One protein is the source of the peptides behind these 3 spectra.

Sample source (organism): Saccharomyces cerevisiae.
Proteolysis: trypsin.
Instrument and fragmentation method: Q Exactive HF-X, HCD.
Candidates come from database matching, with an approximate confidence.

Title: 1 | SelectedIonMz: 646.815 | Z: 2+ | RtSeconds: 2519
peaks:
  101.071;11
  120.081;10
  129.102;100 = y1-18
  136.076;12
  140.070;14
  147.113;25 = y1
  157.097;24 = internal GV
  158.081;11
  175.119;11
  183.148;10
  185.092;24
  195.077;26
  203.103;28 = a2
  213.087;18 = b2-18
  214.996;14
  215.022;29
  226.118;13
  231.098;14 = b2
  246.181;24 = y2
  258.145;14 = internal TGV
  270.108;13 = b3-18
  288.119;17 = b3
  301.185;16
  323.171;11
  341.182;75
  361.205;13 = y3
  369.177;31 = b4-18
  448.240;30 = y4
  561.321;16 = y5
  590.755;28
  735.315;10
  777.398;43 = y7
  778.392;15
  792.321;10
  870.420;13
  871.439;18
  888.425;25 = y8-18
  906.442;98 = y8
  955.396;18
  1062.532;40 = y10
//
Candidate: ETGVEESLSDVK 0.99

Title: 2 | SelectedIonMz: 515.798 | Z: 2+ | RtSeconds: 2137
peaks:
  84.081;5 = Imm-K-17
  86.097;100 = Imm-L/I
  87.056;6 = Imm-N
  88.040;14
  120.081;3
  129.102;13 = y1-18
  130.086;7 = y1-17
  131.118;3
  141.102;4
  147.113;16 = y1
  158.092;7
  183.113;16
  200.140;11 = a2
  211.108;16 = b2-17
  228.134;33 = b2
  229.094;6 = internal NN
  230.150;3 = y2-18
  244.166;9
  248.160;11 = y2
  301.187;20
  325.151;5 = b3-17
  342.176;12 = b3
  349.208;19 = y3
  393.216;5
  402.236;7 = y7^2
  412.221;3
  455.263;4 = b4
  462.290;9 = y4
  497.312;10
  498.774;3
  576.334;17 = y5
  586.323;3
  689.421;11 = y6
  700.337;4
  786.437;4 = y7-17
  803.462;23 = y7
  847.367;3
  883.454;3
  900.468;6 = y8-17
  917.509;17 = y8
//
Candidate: LNNLNITTK 0.99

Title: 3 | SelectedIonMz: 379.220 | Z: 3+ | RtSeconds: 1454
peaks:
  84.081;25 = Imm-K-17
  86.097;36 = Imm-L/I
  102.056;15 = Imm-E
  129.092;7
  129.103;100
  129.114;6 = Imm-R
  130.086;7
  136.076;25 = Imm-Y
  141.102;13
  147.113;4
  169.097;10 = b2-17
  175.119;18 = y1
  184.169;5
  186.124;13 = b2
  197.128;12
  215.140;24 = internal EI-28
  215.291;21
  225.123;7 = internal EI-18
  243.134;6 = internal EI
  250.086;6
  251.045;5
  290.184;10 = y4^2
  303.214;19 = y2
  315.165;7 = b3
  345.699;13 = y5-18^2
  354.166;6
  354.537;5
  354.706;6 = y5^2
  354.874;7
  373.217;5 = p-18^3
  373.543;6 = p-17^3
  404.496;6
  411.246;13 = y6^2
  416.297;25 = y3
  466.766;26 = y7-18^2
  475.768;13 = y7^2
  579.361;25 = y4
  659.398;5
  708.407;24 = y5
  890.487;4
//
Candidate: GKEIEYLKR 0.99

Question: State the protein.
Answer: Synaptonemal complex protein ZIP1 (ZIP1, P31111).

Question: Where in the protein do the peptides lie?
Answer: GKEIEYLKR (300-308), LNNLNITTK (576-584), ETGVEESLSDVK (672-683).

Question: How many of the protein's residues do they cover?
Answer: In residues: 30 of 875, or 3%.